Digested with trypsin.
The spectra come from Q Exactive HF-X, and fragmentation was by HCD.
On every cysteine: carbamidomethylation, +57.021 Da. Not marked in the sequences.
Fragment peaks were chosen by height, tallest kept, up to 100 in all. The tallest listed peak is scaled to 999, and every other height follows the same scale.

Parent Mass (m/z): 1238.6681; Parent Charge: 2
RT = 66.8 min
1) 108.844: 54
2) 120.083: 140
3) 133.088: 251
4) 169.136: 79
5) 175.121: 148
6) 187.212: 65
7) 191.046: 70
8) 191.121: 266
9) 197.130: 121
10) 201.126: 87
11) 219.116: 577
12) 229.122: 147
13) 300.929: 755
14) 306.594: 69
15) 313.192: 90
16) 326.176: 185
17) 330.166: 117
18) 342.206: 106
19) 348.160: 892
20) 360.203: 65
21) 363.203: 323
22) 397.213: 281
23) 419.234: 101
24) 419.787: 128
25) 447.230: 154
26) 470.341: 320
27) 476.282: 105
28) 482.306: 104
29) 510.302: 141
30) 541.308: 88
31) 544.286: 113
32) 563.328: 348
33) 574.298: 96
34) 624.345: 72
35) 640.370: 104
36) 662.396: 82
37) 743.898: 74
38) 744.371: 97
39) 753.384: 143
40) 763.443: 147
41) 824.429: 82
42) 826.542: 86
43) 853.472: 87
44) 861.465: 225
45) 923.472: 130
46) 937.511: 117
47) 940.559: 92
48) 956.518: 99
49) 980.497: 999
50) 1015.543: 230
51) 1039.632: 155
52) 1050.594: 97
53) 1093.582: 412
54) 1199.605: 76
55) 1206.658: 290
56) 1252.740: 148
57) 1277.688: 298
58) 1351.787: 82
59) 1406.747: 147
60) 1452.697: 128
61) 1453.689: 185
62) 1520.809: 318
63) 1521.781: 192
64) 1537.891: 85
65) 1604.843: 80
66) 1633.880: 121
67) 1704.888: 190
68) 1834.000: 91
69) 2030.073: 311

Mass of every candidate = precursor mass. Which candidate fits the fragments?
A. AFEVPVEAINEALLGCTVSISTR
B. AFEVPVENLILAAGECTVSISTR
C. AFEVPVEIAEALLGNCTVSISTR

A: AFEVPVEAINEALLGCTVSISTR. Matches (b and y ions) = 20 for A, 13 for B and 14 for C.

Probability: 90%
Peak assignments:
y1 +R 175.121
y3 +ST 363.203
y4 +I 476.282
y5 +S 563.328
y6 +V 662.396
y7 +T 763.443
y8 +C 923.472
y9 +G 980.497
y10 +L 1093.582
y11 +L 1206.658
y12 +A 1277.688
y13 +E 1406.747
y14 +N 1520.809
y15 +I 1633.880
y19 2030.073
y19²⁺ 1015.543
b2 +AF 219.116
b3 +E 348.160
b4 +V 447.230
b5 +P 544.286
b9 956.518
b11 +NE 1199.605
a2 191.121
a4 419.234
internal-VP-CO 169.136
internal-VP 197.130
internal-TV 201.126
internal-EV 229.122
internal-EVP 326.176
internal-PVEA 397.213
internal-PVEAIN 624.345
imm F 120.083